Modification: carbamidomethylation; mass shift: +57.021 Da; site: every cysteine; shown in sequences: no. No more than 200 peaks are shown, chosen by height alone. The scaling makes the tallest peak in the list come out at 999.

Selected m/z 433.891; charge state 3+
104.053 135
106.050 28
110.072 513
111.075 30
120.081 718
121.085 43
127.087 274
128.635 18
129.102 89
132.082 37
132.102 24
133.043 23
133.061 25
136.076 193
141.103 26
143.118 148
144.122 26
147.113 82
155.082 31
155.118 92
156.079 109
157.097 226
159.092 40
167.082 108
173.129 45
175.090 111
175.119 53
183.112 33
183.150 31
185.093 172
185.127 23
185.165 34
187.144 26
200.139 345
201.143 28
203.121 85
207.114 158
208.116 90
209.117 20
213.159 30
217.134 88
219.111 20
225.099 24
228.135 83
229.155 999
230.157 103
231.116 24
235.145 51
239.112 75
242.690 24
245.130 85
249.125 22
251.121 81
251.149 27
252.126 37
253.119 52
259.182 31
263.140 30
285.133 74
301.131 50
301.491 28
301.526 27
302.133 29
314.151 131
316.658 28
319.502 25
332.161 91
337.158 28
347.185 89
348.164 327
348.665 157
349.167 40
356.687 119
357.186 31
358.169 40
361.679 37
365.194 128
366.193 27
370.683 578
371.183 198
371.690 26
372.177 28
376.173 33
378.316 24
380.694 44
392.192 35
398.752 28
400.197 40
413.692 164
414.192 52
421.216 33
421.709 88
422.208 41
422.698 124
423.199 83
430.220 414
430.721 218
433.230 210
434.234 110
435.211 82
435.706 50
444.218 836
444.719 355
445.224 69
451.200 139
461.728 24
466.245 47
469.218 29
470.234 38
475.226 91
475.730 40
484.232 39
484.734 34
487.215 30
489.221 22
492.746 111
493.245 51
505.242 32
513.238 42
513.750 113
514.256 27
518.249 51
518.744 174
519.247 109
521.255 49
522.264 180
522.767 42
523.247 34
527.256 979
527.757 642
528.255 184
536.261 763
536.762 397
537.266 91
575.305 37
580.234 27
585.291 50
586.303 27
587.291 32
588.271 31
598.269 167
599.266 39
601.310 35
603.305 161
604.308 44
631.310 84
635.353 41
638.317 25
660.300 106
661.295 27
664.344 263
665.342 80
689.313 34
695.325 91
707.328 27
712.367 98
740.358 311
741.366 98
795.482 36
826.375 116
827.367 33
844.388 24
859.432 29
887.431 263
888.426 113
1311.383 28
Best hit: FPSHGTLFHTR [long shot]
Observed mass: 1298.651 Da
Matched peaks: 175.119 (y1) | 207.114 (y3(2+)) | 245.130 (b2) | 332.161 (b3) | 469.218 (b4) | 314.151 (b6(2+)) | 740.358 (b7) | 370.683 (b7(2+)) | 887.431 (b8) | 444.218 (b8(2+)) | 451.200 (b4-H2O) | 361.679 (b7-H2O(2+)) | 217.134 (a2) | 712.367 (a7) | 110.072 (Imm-H) | 120.081 (Imm-F) | 111.075 (Imm-H iso1) | 121.085 (Imm-F iso1) | 371.183 (b7(2+) iso1) | 444.719 (b8(2+) iso1) | 445.224 (b8(2+) iso2) | 741.366 (b7 iso1)

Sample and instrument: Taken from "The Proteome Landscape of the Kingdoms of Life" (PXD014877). Protein cleavage by trypsin. Instrument: Q Exactive (fragmentation by HCD).